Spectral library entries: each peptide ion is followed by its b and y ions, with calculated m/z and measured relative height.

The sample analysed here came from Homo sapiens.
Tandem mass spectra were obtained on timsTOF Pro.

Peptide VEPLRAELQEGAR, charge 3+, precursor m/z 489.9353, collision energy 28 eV
303.178 | 33 "y3";
432.220 | 52 "y4";
560.279 | 26 "y5";
571.817 | 31 "y10 2+";
611.825 | 52 "b11 2+";
620.344 | 100 "y11 2+";
673.363 | 26 "y6";
684.865 | 31 "y12 2+";
795.436 | 48 "b7";
802.405 | 16 "y7";
873.442 | 39 "y8"

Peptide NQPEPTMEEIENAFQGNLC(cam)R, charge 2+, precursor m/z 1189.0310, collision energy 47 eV
243.109 | 47 "b2";
469.204 | 54 "b4";
619.298 | 100 "y5";
747.357 | 53 "y6";
798.345 | 38 "b7";
894.425 | 59 "y7";
927.388 | 31 "b8";
965.462 | 56 "y8";
1056.430 | 24 "b9";
1079.505 | 50 "y9";
1208.548 | 43 "y10";
1321.632 | 33 "y11";
1450.674 | 28 "y12";
1483.637 | 38 "b13"

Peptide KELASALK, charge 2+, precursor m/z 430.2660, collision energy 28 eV
258.145 | 43 "b2";
260.197 | 27 "y2";
331.234 | 29 "y3";
371.229 | 22 "b3";
418.266 | 81 "y4";
442.266 | 29 "b4";
489.303 | 56 "y5";
529.298 | 29 "b5";
600.335 | 58 "b6";
602.387 | 98 "y6";
713.419 | 49 "b7";
731.430 | 100 "y7"

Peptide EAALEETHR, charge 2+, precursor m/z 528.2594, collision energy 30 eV
272.124 | 47 "b3";
312.178 | 78 "y2";
385.208 | 33 "b4";
413.226 | 100 "y3";
542.268 | 43 "y4";
671.311 | 70 "y5";
784.395 | 51 "y6";
855.432 | 47 "y7";
926.469 | 42 "y8"

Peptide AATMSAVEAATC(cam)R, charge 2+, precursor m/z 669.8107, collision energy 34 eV
244.129 | 53 "b3";
335.150 | 41 "y2";
375.170 | 38 "b4";
436.197 | 27 "y3";
462.202 | 40 "b5";
507.234 | 28 "y4";
533.239 | 54 "b6";
578.271 | 39 "y5";
707.314 | 12 "y6";
761.350 | 33 "b8";
806.383 | 100 "y7";
877.420 | 52 "y8";
964.452 | 52 "y9";
1095.492 | 12 "y10";
1196.540 | 11 "y11"

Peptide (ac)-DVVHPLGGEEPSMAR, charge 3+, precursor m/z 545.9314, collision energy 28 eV
538.256 | 67 "b10 2+";
590.293 | 70 "b5";
640.806 | 38 "y12 2+";
690.340 | 83 "y13 2+";
695.819 | 73 "b13 2+";
731.338 | 100 "b14 2+";
876.388 | 49 "y8"

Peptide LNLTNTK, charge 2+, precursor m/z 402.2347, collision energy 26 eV
248.160 | 100 "y2";
362.203 | 75 "y3";
463.251 | 67 "y4";
576.335 | 63 "y5";
690.378 | 54 "y6"

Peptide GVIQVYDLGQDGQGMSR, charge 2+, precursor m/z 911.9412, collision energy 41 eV
270.181 | 24 "b3";
398.240 | 31 "b4";
450.213 | 39 "y4";
497.308 | 43 "b5";
578.271 | 26 "y5";
635.293 | 21 "y6";
660.372 | 29 "b6";
750.320 | 32 "y7";
775.398 | 50 "b7";
878.378 | 26 "y8";
888.483 | 29 "b8";
935.400 | 100 "y9";
945.504 | 17 "b9";
1048.484 | 26 "y10";
1073.563 | 31 "b10";
1163.511 | 27 "y11";
1188.589 | 36 "b11";
1326.574 | 52 "y12";
1425.643 | 23 "y13";
1553.701 | 25 "y14"

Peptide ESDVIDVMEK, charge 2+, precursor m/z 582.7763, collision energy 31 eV
332.109 | 44 "b3";
407.196 | 57 "y3";
506.264 | 44 "y4";
621.291 | 26 "y5";
734.375 | 100 "y6";
833.444 | 13 "y7";
948.471 | 47 "y8"

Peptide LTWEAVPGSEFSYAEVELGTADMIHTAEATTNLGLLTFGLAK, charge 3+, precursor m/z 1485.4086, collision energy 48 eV
401.218 | 53 "b3";
601.298 | 89 "b5";
636.372 | 8 "y6";
700.366 | 100 "b6";
749.456 | 59 "y7";
797.419 | 48 "b7";
854.441 | 39 "b8";
1217.584 | 16 "b11";
1247.736 | 17 "y12";
1553.721 | 65 "b29 2+"

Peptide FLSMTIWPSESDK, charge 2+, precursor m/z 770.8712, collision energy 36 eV
348.192 | 98 "b3";
662.299 | 100 "y6";
848.378 | 41 "y7";
961.463 | 78 "y8";
976.496 | 63 "b8";
1193.551 | 50 "y10";
1280.583 | 88 "y11"